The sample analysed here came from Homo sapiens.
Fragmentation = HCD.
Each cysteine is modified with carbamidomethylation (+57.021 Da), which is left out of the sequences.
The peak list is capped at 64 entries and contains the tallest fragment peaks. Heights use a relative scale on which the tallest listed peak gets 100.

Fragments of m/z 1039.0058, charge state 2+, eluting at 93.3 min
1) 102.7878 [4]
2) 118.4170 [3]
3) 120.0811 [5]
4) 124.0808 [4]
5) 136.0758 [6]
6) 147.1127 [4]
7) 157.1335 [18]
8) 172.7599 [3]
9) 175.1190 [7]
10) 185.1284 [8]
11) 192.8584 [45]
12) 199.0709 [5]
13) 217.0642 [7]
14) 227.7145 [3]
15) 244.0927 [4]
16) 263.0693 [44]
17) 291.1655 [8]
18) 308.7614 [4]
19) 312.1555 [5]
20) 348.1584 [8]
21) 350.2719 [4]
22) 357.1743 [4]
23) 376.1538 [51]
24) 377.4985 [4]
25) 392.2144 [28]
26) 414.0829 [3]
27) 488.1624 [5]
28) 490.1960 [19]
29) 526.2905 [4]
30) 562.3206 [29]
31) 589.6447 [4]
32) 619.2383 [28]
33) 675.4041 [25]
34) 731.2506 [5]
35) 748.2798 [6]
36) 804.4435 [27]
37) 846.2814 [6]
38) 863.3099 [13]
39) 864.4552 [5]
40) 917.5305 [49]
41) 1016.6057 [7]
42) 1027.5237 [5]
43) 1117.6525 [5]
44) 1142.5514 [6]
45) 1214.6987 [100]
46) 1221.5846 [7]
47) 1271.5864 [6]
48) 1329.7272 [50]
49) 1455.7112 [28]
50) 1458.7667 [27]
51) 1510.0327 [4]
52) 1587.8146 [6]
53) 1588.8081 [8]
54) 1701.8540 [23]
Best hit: M(+15.99)DLNEEDPTVLELGITGSK
Probability: 0.99
Could also be: none in contention
Modified residues: oxidation on M1 | Elemental formula: C87H145N21O35S | Intensity explained: 75% | From protein: Serum paraoxonase/arylesterase 1 (PON1, P27169) | Measured neutral mass: 2075.997 Da | Stretches of unproven order: M1-D2, G14-I15, G17-S18
Ion assignments:
y12 1214.70
b3 376.15
y13 1329.73
y9 917.53
b2 263.07
y6 562.32
b5 619.24
y4 392.21
y8 804.44
y14 1458.77
y7 675.40
y16 1701.85
b4 490.20
b7 863.31
a3 348.16
y3 291.17
y15 iso1 1588.81
y10 1016.61
y15 1587.81
b7-NH3 846.28
b6 748.28
b2-CH4SO 199.07
b3-CH4SO 312.16
y11 1117.65
b6-NH3 731.25
int(NEED) 488.16
int(NE) 244.09
int(LNE) 357.17
y1 147.11